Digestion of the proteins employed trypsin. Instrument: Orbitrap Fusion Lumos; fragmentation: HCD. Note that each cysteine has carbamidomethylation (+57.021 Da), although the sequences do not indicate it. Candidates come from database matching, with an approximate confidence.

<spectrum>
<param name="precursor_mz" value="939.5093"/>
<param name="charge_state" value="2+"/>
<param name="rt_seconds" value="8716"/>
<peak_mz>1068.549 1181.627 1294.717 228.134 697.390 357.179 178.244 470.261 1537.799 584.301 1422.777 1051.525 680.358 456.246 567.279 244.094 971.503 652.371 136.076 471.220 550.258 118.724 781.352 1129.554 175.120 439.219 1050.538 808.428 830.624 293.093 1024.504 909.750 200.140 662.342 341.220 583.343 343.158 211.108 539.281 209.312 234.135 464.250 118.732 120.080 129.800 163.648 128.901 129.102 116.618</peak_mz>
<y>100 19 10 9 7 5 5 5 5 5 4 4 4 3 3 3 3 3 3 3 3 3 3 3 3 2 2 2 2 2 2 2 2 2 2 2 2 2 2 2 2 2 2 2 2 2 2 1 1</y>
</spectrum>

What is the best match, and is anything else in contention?
1) LNLDQLIPYTQYQIR (prob. 0.99)

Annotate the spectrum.
- 175.120: y1
- 808.428: y6
- 971.503: y7
- 1068.549: y8
- 1181.627: y9
- 1294.717: y10
- 1422.777: y11
- 1537.799: y12
- 228.134: b2
- 341.220: b3
- 456.246: b4
- 584.301: b5
- 697.390: b6
- 1050.538: y8-H2O
- 1051.525: y8-NH3
- 211.108: b2-NH3
- 439.219: b4-NH3
- 567.279: b5-NH3
- 680.358: b6-NH3
- 200.140: a2
- 244.094: int DQ
- 357.179: int LDQ
- 470.261: int LDQL
- 471.220: int NLDQ
- 781.352: int PYTQYQ
- 136.076: immonium Y

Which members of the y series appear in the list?
y1, y6, y7, y8, y9, y10, y11 and y12.

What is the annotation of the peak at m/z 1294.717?
The signal at m/z 1294.717 is annotated y10: the last 10 residues (LIPYTQYQIR), charge 1+.

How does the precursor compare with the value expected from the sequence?
The error is -0.3 ppm relative to the theoretical m/z of 939.5096.

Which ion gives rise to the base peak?
m/z 1068.549 = y8; the last 8 residues (PYTQYQIR), charge 1+.